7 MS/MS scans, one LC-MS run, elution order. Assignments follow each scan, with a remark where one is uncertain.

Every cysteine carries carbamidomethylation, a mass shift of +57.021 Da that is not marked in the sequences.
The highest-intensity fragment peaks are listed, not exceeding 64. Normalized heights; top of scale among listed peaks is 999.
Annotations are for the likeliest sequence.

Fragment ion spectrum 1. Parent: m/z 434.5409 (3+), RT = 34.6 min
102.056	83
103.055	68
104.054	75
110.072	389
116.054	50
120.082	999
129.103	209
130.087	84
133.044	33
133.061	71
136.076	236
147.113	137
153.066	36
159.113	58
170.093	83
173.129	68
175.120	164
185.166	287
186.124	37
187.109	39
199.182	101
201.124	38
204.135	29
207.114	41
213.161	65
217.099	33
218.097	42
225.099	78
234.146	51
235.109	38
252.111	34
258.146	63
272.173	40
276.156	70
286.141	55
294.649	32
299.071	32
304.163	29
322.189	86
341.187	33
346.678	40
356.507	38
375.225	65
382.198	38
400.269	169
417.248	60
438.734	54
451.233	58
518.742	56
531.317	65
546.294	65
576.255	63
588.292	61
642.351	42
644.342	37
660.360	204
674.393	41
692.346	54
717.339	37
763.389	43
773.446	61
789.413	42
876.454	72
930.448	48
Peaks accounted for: 120.082 [imm. F], 110.072 [imm. H], 175.120 [y1], 322.189 [y2], 102.056 [imm. E], 588.292 [y4], 451.233 [y3], 930.448 [y7], 207.114 [a2], 235.109 [b2], 356.507 [y8+++], 717.339 [y5], 217.099 [b2-H2O], 294.649 [y4++]
Proposed sequence: FSHNVEHEFR (confidence 0.99)
Calculated monoisotopic mass: 1300.5949 Da | Bonds covered: 7 of 9 | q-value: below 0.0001 | From protein: Large ribosomal subunit protein mL38 (CAALFM_C203560CA, Q5AHD3) | Taxon: Candida albicans

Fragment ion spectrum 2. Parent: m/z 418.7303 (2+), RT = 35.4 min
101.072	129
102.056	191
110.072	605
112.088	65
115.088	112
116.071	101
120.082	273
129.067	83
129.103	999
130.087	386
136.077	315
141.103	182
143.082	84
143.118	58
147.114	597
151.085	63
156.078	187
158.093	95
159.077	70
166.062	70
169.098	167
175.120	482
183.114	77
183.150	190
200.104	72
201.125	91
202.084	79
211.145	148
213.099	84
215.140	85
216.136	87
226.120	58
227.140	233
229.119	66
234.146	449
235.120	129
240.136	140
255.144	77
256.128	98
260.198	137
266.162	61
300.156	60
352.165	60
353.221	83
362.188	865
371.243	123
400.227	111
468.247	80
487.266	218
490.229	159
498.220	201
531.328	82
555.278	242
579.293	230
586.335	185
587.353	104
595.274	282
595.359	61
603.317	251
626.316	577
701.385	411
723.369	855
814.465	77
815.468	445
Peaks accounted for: 129.103 [y1-H2O], 362.188 [y7++], 723.369 [y7], 147.114 [y1], 234.146 [y2], 130.087 [y1-NH3], 120.082 [imm. F], 603.317 [b6], 490.229 [b5], 216.136 [y2-H2O], 143.118 [a2]
Proposed sequence: IGDFGISK (confidence 0.65); or IDANYLK (confidence 0.10)
More than one peptide fits the precursor and some of the fragments.

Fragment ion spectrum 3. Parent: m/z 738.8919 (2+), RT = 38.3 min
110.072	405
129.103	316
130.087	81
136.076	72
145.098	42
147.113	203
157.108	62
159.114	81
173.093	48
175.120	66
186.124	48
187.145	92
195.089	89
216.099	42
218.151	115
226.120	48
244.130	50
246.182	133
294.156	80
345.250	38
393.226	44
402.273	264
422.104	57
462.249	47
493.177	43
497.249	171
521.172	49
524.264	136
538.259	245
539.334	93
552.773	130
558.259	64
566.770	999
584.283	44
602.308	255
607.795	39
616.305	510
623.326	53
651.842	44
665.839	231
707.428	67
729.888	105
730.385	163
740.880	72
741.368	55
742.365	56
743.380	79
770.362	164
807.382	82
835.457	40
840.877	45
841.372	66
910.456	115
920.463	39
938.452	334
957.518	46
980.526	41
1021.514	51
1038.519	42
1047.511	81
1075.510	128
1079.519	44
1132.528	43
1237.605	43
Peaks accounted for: 566.770 [b10++], 616.305 [b11++], 110.072 [imm. H], 938.452 [b8], 129.103 [y1-H2O], 402.273 [y4], 538.259 [b9++], 665.839 [b12++], 147.113 [y1], 497.249 [b4], 770.362 [b6], 730.385 [precursor-NH3++], 246.182 [y2], 1075.510 [b9], 910.456 [a8], 729.888 [precursor-H2O++], 539.334 [y5], 195.089 [HG internal], 1047.511 [a9], 130.087 [y1-NH3], 294.156 [HGV internal], 707.428 [y7], 558.259 [b10-NH3++], 742.365 [a6], 226.120 [PQ internal], 462.249 [PAHGV internal], 651.842 [y12-H2O++], 393.226 [HGVV internal], 584.283 [b5], 1132.528 [b10], 607.795 [b11-NH3++], 345.250 [y3]
Proposed sequence: RPQDSWPAHGVVK (confidence 0.99)
Calculated monoisotopic mass: 1475.7633 Da | Bonds covered: 8 of 12 | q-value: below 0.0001 | From protein: Multiple drug resistance-associated protein-like transporter 1 (MLT1, Q5A762) | Taxon: Candida albicans

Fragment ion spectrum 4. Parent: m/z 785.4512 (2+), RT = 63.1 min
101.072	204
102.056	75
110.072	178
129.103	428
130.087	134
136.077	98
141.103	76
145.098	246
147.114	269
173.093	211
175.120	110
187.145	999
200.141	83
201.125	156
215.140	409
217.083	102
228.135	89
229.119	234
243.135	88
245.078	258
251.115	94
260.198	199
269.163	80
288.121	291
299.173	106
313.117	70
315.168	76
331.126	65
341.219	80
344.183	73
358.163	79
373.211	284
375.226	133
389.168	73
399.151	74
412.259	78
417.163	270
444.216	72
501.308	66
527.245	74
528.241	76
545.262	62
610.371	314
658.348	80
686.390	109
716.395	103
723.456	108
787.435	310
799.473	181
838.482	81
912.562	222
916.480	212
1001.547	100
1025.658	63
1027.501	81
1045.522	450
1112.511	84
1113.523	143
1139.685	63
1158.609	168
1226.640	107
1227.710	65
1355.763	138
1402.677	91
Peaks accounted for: 187.145 [a2], 129.103 [y1-H2O], 215.140 [b2], 373.211 [y3], 147.114 [y1], 912.562 [y8], 799.473 [y7], 1355.763 [y12], 130.087 [y1-NH3], 686.390 [y6], 299.173 [INA internal], 341.219 [NII internal], 658.348 [b6], 412.259 [IINA internal], 315.168 [SNI internal], 528.241 [b5-NH3], 102.056 [imm. E], 527.245 [b5-H2O], 344.183 [b3], 444.216 [IESN internal], 313.117 [ESN-H2O internal], 501.308 [y4], 331.126 [ESN internal], 1139.685 [y10], 545.262 [b5]
Proposed sequence: TIESNIIINAKPEK (confidence 0.99)
Calculated monoisotopic mass: 1568.8774 Da | Bonds covered: 10 of 13 | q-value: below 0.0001 | From protein: SRPBCC domain-containing protein (CAALFM_C403370CA, A0A1D8PLT3) | Taxon: Candida albicans

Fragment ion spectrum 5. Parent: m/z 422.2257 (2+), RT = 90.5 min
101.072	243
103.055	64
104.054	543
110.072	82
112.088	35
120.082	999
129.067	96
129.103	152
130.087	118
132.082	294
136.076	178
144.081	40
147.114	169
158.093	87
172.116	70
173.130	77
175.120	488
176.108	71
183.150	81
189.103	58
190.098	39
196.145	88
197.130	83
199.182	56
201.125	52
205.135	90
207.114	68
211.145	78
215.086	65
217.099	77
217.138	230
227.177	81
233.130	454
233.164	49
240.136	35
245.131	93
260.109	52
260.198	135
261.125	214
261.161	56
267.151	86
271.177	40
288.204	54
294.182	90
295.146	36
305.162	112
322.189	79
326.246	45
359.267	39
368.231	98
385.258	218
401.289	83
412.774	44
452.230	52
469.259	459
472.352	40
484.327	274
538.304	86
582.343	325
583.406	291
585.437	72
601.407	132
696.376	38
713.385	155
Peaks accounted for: 120.082 [imm. F], 147.114 [y1], 129.103 [y1-H2O], 130.087 [y1-NH3], 294.182 [y2], 538.304 [y4], 217.099 [b2-H2O], 207.114 [a2], 696.376 [y6]
Proposed sequence: FSAPFFK (confidence 0.95)
Calculated monoisotopic mass: 842.4327 Da | Bonds covered: 4 of 6 | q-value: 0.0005 | From protein: Bem2p (BEM2, Q5AGW7) | Taxon: Candida albicans

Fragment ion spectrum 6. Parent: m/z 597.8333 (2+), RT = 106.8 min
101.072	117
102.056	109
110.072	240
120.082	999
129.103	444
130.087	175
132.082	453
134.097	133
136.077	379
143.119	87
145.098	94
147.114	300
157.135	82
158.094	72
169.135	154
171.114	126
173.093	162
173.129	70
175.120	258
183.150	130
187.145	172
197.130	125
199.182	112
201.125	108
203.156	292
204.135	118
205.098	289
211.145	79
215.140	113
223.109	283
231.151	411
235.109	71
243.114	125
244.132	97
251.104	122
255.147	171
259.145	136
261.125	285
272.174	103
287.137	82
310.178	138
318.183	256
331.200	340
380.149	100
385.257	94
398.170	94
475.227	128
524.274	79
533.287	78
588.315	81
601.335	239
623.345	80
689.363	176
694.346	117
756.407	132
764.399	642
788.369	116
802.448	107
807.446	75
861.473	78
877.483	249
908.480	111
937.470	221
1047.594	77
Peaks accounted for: 120.082 [imm. F], 764.399 [y6], 136.077 [imm. Y], 205.098 [b2], 175.120 [y1], 318.183 [b3], 877.483 [y7], 601.335 [y5], 255.147 [y2-NH3], 102.056 [imm. E], 272.174 [y2], 380.149 [YSE internal], 385.257 [y3], 1047.594 [y9], 158.094 [y1-NH3]
Proposed sequence: FGLIYSELPR (confidence 0.99)
Calculated monoisotopic mass: 1193.6445 Da | Bonds covered: 8 of 9 | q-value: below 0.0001 | From protein: DUF4484 domain-containing protein (CAALFM_C300160CA, Q5A7K9) | Taxon: Candida albicans

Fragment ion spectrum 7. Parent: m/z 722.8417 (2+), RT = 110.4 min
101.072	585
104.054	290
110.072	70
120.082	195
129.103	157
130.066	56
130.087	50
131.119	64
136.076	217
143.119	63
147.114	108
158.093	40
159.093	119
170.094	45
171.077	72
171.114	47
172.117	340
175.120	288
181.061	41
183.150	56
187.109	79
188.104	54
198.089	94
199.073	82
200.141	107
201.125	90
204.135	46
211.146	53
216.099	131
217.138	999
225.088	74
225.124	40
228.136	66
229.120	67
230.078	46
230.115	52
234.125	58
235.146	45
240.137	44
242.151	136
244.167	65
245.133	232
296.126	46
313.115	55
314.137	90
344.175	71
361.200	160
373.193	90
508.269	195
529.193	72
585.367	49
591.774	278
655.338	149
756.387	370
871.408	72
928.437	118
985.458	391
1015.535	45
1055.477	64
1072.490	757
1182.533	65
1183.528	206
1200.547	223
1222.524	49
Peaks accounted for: 217.138 [a2], 1072.490 [y9], 101.072 [imm. Q], 985.458 [y8], 756.387 [y5], 104.054 [imm. M], 175.120 [y1], 591.774 [y10-H2O++], 245.133 [b2], 1200.547 [y10], 1183.528 [y10-NH3], 508.269 [y3], 120.082 [imm. F], 361.200 [y2], 655.338 [y4], 242.151 [LQ internal], 216.099 [QS internal], 159.093 [imm. W], 928.437 [y7], 198.089 [QS-H2O internal], 373.193 [b3], 871.408 [y6], 344.175 [y2-NH3], 1182.533 [y10-H2O], 188.104 [QS-CO internal], 230.078 [GGD internal], 158.093 [y1-NH3]
Proposed sequence: MLQSGGDTFFWR (confidence 0.99)
Calculated monoisotopic mass: 1443.6605 Da | Bonds covered: 10 of 11 | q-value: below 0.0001

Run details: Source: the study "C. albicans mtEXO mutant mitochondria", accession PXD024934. The sample originates from Candida albicans. Sample conditions: material: isolated mitochondria; extract: FASP trypsin digest. Digestion enzyme: trypsin. The mass spectrometer used was LTQ Orbitrap Elite, with HCD as the fragmentation method.